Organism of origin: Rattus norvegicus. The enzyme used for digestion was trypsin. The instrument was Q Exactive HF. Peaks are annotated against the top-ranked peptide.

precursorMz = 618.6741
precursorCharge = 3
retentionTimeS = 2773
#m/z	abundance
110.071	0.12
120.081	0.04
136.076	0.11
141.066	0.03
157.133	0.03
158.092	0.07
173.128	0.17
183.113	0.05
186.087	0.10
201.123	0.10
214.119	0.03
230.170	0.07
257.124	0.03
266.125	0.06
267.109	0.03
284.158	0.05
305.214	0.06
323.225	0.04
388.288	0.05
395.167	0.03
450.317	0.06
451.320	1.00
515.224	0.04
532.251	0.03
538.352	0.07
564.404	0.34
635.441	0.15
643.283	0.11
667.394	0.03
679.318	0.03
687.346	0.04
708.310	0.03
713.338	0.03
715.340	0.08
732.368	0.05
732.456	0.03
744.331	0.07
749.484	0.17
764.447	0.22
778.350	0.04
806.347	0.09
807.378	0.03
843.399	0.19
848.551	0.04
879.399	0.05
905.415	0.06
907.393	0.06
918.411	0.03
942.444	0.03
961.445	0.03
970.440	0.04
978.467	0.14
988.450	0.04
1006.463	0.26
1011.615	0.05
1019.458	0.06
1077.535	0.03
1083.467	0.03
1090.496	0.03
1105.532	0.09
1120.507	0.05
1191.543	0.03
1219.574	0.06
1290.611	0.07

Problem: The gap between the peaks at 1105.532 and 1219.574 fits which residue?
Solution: The match is asparagine (N): gap 114.042, residue mass 114.043.

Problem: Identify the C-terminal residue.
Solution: Lysine, symbol K.

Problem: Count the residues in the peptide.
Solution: Its length is 13 residues.

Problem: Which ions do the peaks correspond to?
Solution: 451.320 y1 +K[+304.2071], 564.404 y2 +I, 635.441 y3 +A, 749.484 y4 +N, 848.551 y5 +V, 1011.615 y6 +Y, 201.123 b2 +VT, 715.340 b6, 843.399 b7 +Q, 1006.463 b8 +Y, 1105.532 b9 +V, 1219.574 b10 +N, 1290.611 b11 +A, 732.456 y4-NH3, 183.113 b2-H2O, 284.158 b3-H2O, 988.450 b8-H2O, 173.128 a2, 687.346 a6, 978.467 a8, 1077.535 a9, 158.092 internal-NA-CO, 186.087 internal-NA, 214.119 internal-VN, 266.125 internal-HQ, 267.109 internal-EH, 395.167 internal-EHQ, 515.224 internal-TFEH, 110.071 H immonium, 120.081 F immonium, 136.076 Y immonium, 305.214 cleaved tag

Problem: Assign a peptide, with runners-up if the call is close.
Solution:
#1 VTTFEHQYVNAIK[+304.2071] [99%]

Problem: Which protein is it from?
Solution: Guanine nucleotide-binding protein subunit alpha-11 (Gna11, Q9JID2), residues 121 to 133.